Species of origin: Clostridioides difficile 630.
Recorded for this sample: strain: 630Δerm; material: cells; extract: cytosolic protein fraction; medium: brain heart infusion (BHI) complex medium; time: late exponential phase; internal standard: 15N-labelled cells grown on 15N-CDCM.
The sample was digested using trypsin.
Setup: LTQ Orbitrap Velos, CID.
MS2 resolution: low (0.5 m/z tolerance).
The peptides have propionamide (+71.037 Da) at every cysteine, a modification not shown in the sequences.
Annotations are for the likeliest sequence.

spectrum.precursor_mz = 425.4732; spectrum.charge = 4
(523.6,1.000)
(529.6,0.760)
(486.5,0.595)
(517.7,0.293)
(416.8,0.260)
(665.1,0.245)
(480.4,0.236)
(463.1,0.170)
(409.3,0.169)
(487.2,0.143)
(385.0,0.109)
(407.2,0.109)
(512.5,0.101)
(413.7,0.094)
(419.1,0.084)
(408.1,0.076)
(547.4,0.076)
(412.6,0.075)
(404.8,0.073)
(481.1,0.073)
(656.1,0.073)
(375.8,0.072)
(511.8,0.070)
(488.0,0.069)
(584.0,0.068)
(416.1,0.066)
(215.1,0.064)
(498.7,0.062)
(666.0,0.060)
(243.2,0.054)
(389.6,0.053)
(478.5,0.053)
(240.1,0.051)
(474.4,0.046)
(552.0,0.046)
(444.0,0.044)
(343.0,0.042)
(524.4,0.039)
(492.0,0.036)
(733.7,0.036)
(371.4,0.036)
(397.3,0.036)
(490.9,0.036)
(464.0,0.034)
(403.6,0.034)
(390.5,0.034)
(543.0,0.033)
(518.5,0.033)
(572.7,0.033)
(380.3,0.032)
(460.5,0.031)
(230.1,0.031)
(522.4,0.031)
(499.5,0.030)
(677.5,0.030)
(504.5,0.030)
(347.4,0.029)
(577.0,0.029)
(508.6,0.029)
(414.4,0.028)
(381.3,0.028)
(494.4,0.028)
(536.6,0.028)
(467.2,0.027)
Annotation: {"529.6": "y(14)^3+", "486.5": "y(13)^3+", "665.1": "y(12)^2+", "385.0": "b(10)^3+", "547.4": "y(5)", "215.1": "a(2)", "243.2": "b(2)", "460.5": "y(4)", "347.4": "y(3)"}
Peptide matches:
* LEKPEEMTGHSLISK (confidence 99%)
Chemical formula: C73H123N19O25S
Backbone bonds with an ion: 6 of 14
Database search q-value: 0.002
From protein: 2,3-bisphosphoglycerate-independent phosphoglycerate mutase (gpmI, Q181T7)
Location: 496-510
Protein's organism: Clostridioides difficile
Precursor neutral mass: 1697.864 Da
Order not shown by the fragments: P4-H10, I13-K15